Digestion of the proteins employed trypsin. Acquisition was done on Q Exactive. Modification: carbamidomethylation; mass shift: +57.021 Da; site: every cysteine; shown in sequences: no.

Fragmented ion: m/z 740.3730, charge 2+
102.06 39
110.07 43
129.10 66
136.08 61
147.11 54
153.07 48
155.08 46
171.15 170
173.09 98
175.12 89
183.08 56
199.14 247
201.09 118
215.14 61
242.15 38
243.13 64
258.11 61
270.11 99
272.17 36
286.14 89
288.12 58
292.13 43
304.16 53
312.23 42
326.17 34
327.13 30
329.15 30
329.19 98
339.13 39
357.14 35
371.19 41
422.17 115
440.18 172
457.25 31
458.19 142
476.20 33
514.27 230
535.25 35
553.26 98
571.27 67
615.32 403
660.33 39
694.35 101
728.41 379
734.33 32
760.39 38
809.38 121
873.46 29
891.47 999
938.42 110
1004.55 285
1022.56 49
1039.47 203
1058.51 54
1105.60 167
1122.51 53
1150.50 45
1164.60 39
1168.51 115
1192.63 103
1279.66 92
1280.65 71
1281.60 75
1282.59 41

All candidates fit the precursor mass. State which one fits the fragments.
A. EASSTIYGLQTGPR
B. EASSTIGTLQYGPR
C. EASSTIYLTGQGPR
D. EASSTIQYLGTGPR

C, EASSTIYLTGQGPR. The counts of b and y ions that match are 13 for A, 11 for B, 15 for C and 11 for D.

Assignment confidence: 0.99
Interpreted peaks:
a1 102.06
imm. Y 136.08
internal-GP 155.08
a2 173.09
y1 175.12
b2-H2O 183.08
b2 201.09
internal-TI 215.14
b3-H2O 270.11
y2 272.17
b3 288.12
y3 329.19
b4-H2O 357.14
y4 457.25
b5-H2O 458.19
b5 476.20
y5 514.27
b6-H2O 571.27
y6 615.32
y7 728.41
b7-H2O 734.33
y8-H2O 873.46
y8 891.47
y9 1004.55
y10 1105.60
y11 1192.63
y12 1279.66